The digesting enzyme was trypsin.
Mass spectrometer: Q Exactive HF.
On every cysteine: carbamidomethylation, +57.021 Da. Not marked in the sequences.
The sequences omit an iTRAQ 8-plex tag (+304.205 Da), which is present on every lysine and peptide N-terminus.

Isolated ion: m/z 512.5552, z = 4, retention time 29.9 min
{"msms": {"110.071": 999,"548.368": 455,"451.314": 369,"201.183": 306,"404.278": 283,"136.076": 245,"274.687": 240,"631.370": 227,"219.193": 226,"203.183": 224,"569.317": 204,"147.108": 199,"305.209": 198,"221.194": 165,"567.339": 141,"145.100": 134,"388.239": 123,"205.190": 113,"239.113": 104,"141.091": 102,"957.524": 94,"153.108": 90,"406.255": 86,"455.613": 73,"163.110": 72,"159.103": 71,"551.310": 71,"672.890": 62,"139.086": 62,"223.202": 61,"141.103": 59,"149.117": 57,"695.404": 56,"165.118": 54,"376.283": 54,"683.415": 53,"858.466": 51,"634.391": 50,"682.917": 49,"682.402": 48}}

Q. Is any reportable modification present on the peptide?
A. No reportable modification.

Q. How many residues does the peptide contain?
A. 9 residues long.

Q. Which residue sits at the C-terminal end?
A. Residue: lysine (K).

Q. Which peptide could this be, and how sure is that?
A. VYFKDTHPK - secure

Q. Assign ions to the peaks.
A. y1 (451.314), y2 (548.368), y2^2 (274.687), b1 (404.278), b2 (567.339), b5^2 (631.370), b6-H2O^2 (672.890), a1 (376.283), internal TH (239.113), imm H (110.071), imm Y (136.076), tag ion (305.209)

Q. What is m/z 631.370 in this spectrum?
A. The identity of the m/z 631.370 peak is b5^2: the first 5 residues (VYFKD), charge 2+.